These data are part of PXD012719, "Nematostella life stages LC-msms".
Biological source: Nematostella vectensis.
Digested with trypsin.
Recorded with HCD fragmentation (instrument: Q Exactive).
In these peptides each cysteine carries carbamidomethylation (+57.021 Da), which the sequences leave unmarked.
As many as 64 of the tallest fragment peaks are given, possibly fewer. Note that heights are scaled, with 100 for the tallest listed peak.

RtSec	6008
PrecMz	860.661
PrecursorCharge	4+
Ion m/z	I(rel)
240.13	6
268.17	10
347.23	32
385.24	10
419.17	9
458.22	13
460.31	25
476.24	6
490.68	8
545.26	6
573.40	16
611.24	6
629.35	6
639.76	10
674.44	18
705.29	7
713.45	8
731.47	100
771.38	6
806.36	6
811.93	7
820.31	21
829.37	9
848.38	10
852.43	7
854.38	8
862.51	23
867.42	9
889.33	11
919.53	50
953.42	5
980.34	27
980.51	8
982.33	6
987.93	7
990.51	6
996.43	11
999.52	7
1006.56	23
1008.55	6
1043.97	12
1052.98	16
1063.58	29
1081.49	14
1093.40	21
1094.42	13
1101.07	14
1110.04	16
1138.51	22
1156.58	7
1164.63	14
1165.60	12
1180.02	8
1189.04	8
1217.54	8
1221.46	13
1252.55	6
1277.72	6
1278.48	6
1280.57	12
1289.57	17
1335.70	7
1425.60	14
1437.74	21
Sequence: KEAESCDCIQGFQLTHSLGGGTGSGMGTLLISK (uncertain) / KEAESCDCLQGFQLTHSLGGGTGSGMGTLLISK (uncertain)
These differ only by I and L, which have the same mass.
Neutral mass: 3438.615 Da
Assigned peaks under the best match:
347.23 y3+
460.31 y4+
573.40 y5+
674.44 y6+
731.47 y7+
862.51 y8+
919.53 y9+
1006.56 y10+
1063.58 y11+
1164.63 y12+
1335.70 y15+
458.22 b4+
545.26 b5+
705.29 b6+
820.31 b7+
980.34 b8+
490.68 b8++
611.24 b10++
639.76 b11++
996.43 b17++
1052.98 b18++
1081.49 b19++
1138.51 b21++
1189.04 b22++
1217.54 b23++
1289.57 b25++
713.45 y7-H2O+
999.52 y21-NH3++
1101.07 y23-H2O++
1165.60 y24-NH3++
240.13 b2-H2O+
987.93 b17-NH3++
1043.97 b18-H2O++
1180.02 b22-H2O++
1252.55 b24-NH3++
1280.57 b25-H2O++
385.24 internal GTLL